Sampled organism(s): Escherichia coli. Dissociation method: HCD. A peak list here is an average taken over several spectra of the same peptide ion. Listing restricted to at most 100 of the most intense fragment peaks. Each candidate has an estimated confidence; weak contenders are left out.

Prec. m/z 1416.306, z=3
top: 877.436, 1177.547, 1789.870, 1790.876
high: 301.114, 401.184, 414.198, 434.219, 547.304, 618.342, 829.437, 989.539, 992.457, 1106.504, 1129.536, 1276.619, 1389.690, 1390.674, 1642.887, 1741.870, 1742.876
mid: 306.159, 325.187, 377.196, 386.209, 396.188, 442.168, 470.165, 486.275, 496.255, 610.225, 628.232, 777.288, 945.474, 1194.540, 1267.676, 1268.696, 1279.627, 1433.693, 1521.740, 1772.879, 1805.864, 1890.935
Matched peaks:
mz,ion
1790.876,y17 isotope
1789.870,y17
1177.547,y11
877.436,y8
434.219,y4
301.114,internal-AND
401.184,internal-PTAM
1106.504,y10
1276.619,y12
618.342,y6
547.304,y5
1390.674,y13 isotope
1389.690,y13
992.457,y9
470.165,b4-H2O
777.288,b7
1772.879,y17-NH3
628.232,b6-H2O
377.196,y3
306.159,y2
Top candidate: EGDWSAMSGFQQTM(+15.99)QMLN(+0.98)EGIVPTAMLVANDQMALGAMR (confidence 40%); alternatively EGDWSAMSGFQQTMQM(+15.99)LN(+0.98)EGIVPTAMLVANDQMALGAMR (confidence 35%); alternatively EGDWSAMSGFQQTMQMLN(+0.98)EGIVPTAM(+15.99)LVANDQMALGAMR (confidence 5%); alternatively EGDWSAM(+15.99)SGFQQTMQMLN(+0.98)EGIVPTAMLVANDQMALGAMR (confidence 5%)
The site of the modification is ambiguous.
From protein: Lactose operon repressor (lacI, P03023)
Species: Escherichia coli